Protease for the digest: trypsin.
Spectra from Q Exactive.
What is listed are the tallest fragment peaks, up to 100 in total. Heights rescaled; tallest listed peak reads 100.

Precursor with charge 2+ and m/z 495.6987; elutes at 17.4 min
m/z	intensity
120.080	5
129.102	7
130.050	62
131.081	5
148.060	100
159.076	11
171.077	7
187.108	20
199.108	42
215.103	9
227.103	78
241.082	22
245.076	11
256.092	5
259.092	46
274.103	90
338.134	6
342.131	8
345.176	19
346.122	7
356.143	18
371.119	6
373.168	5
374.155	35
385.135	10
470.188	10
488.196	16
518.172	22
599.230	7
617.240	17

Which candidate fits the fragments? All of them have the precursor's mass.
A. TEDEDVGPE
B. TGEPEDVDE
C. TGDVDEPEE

Best fit: C
Compare the matched b and y ions: 2 for A, 2 for B and 7 for C.

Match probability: 0.99
Explained peaks: y1 (148.060); y3 (374.155); b2 (159.076); b3 (274.103); b4 (373.168); b5 (488.196); b6 (617.240); y1-H2O (130.050); y2-H2O (259.092); y3-H2O (356.143); b3-H2O (256.092); b5-H2O (470.188); b6-H2O (599.230); a2 (131.081); a4 (345.176); internal-DV-CO (187.108); internal-EP-CO (199.108); internal-DV (215.103); internal-EP (227.103); internal-DE (245.076); internal-DEP (342.131)